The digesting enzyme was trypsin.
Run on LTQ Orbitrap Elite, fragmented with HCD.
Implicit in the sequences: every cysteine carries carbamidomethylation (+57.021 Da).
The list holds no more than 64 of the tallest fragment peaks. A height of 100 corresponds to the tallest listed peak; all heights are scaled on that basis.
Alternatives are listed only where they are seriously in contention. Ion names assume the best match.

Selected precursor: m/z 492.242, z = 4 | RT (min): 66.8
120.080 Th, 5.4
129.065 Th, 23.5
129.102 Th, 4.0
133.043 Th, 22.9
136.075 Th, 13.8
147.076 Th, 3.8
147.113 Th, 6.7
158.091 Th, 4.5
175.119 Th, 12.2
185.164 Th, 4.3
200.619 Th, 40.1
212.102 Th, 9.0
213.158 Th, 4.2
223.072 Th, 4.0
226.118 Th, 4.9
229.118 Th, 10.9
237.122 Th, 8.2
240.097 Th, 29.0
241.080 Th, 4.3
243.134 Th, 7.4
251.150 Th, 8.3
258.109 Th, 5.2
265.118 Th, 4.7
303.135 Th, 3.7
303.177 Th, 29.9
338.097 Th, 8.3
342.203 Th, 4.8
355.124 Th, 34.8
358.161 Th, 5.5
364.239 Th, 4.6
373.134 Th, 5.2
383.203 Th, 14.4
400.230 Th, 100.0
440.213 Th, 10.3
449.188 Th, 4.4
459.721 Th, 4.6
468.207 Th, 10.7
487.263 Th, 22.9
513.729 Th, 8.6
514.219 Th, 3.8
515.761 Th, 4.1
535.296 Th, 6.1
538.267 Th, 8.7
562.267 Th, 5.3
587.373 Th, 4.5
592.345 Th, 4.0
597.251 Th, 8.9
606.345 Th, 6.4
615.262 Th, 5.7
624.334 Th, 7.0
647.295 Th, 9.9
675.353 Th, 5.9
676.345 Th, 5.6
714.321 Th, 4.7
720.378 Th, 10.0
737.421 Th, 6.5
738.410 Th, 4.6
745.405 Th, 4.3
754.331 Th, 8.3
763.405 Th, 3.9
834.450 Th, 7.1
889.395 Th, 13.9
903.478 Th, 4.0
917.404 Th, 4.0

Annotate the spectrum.
y1 +R	175.119
y3 +GA	303.177
y4 +P	400.230
y4++	200.619
y5 +S	487.263
y6 +C	647.295
y9 +NGA	889.395
y10++ +H	513.729
y13++ +VIL	676.345
b2 +EQ	258.109
b3 +D	373.134
b5 +LE	615.262
y1-NH3	158.091
y4-NH3	383.203
b2-H2O	240.097
b2-NH3	241.080
b3-H2O	355.124
b4-H2O	468.207
b5-H2O	597.251
int(GA)	129.065
int(VI-CO)	185.164
int(VI)	213.158
int(PGA)	226.118
int(DL)	229.118
int(LE)	243.134
int(LH)	251.150
int(LEV)	342.203
int(DLE)	358.161
imm(C(cam))	133.043

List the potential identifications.
EQDLEVILHNGACSPGAR
Reliability: very high
Lower-ranked matches: none

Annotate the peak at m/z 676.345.
That peak, m/z 676.345, is y13++: the last 13 residues (VILHNGACSPGAR), charge 2+.

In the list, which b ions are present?
b2, b3 and b5.

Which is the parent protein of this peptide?
von Willebrand factor (VWF, P04275), residues 1981 to 1998.